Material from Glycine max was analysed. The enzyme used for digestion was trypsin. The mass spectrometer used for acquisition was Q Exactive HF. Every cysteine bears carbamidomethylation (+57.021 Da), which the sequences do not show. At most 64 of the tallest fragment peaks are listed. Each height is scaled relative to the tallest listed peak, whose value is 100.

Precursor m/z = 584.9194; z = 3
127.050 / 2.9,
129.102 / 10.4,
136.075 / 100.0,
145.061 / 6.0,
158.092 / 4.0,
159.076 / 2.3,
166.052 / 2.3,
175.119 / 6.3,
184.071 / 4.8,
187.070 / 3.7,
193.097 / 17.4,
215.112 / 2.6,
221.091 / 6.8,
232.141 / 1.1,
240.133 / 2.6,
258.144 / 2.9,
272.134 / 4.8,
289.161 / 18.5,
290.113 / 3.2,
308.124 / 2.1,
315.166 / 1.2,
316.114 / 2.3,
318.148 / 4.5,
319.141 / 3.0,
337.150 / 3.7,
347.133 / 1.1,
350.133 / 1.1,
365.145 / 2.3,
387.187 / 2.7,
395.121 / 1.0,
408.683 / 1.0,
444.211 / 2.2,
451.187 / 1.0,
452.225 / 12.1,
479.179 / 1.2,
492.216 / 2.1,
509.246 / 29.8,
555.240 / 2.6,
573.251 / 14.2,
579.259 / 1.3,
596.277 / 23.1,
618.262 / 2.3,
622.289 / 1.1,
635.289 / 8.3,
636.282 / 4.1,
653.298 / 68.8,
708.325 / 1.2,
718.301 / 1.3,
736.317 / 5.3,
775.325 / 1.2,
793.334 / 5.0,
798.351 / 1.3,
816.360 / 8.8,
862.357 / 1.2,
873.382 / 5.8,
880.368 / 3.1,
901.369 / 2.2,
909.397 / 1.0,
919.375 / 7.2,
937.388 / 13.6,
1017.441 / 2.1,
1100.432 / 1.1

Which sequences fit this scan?
KEEGEYGSGYGSGYGGR
Probability correct: 0.99

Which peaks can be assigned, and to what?
127.050 is internal-GS-H2O | 136.075 is Y immonium | 145.061 is internal-GS | 158.092 is y1-NH3 | 159.076 is internal-EG-CO | 175.119 is y1 | 187.070 is internal-EG | 193.097 is internal-YG-CO | 215.112 is y2-NH3 | 221.091 is internal-YG | 232.141 is y2 | 240.133 is b2-H2O | 258.144 is b2 | 272.134 is y3-NH3 | 289.161 is y3 | 290.113 is internal-YGS-H2O | 308.124 is internal-YGS | 316.114 is internal-EEG | 318.148 is y7-H2O^2+ | 350.133 is internal-GEY | 365.145 is internal-YGSG | 387.187 is b3 | 408.683 is y8^2+ | 444.211 is b4 | 452.225 is y4 | 479.179 is internal-EGEY | 492.216 is y5-NH3 | 509.246 is y5 | 555.240 is b5-H2O | 573.251 is b5 | 596.277 is y6 | 635.289 is y7-H2O | 653.298 is y7 | 718.301 is b6-H2O | 736.317 is b6 | 775.325 is b7-H2O | 793.334 is b7 | 798.351 is y8-H2O | 816.360 is y8 | 862.357 is b8-H2O | 873.382 is y9 | 880.368 is b8 | 909.397 is a9 | 919.375 is b9-H2O | 937.388 is b9 | 1017.441 is y11

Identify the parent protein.
Uncharacterized protein (GLYMA_13G061100, A0A0R0GW88), residues 180 to 196.

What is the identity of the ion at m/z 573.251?
Assignment for m/z 573.251: b5, i.e. the first 5 residues (KEEGE), charge 1+.

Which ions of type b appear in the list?
b2, b3, b4, b5, b6, b7, b8 and b9.